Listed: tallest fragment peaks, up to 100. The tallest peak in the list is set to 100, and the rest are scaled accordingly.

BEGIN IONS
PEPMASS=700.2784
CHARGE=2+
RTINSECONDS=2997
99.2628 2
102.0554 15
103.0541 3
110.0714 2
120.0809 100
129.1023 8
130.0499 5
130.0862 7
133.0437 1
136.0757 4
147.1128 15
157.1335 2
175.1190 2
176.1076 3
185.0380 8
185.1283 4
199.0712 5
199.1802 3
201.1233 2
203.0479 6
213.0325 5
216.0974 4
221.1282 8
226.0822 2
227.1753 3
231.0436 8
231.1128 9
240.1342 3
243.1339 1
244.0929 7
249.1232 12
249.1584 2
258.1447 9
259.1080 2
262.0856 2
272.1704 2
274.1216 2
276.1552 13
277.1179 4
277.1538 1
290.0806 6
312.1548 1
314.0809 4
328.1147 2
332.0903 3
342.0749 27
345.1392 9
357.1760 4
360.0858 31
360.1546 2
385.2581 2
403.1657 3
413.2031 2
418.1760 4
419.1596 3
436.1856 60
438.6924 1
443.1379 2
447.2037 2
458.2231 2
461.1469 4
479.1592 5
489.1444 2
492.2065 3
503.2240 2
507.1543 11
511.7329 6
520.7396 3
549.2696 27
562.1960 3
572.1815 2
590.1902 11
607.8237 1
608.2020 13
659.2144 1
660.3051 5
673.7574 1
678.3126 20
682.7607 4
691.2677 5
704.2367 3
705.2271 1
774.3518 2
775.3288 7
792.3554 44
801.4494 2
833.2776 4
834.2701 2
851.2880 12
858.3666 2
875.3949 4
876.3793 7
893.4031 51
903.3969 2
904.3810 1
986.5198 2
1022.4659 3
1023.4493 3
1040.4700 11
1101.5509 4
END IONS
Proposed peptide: C(+39.99)SEFTNEIC(+57.02)EK (moderate, 75%); or something else (very weak, 25%)
Annotation: 147.1128 (y1 +K); 276.1552 (y2 +E); 436.1856 (y3 +C(+57.02)); 549.2696 (y4 +I); 678.3126 (y5 +E); 792.3554 (y6 +N); 893.4031 (y7 +T); 447.2037 (y7 2+); 1040.4700 (y8 +F); 520.7396 (y8 2+); 231.0436 (b2 +C(+39.99)S); 360.0858 (b3 +E); 507.1543 (b4 +F); 608.2020 (b5 +T); 851.2880 (b7 +NE); 129.1023 (y1-H2O); 130.0862 (y1-NH3); 258.1447 (y2-H2O); 418.1760 (y3-H2O); 419.1596 (y3-NH3); 660.3051 (y5-H2O); 774.3518 (y6-H2O); 775.3288 (y6-NH3); 875.3949 (y7-H2O); 876.3793 (y7-NH3); 438.6924 (y7-NH3 2+); 1022.4659 (y8-H2O); 1023.4493 (y8-NH3); 511.7329 (y8-H2O 2+); 213.0325 (b2-H2O); 342.0749 (b3-H2O); 489.1444 (b4-H2O); 590.1902 (b5-H2O); 704.2367 (b6-H2O); 833.2776 (b7-H2O); 203.0479 (a2); 332.0903 (a3); 479.1592 (a4); 691.2677 (parent-H2O 2+); 216.0974 (internal-TN); 221.1282 (internal-FT-CO); 226.0822 (internal-NE-H2O); 231.1128 (internal-FT-H2O); 243.1339 (internal-EI); 244.0929 (internal-NE); 249.1232 (internal-FT); 259.1080 (internal-EF-H2O); 262.0856 (internal-C(+57.02)E-CO); 274.1216 (internal-IC(+57.02)); 277.1179 (internal-EF); 290.0806 (internal-C(+57.02)E); 345.1392 (internal-TNE); 357.1760 (internal-NEI); 403.1657 (internal-EIC(+57.02)); 458.2231 (internal-TNEI); 492.2065 (internal-EFTN); 102.0554 (imm. E); 120.0809 (imm. F); 133.0437 (imm. C(cam))

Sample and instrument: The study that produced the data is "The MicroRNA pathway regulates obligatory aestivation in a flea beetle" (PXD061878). Species of origin: Psylliodes chrysocephalus. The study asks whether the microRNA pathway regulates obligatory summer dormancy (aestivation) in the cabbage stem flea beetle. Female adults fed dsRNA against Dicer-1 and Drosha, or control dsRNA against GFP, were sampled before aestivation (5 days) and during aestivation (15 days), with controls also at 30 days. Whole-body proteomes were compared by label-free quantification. The sample: material: whole body, adult females (pool of 4). Proteins were proteolysed with trypsin. The spectra come from Q Exactive, and fragmentation was by HCD.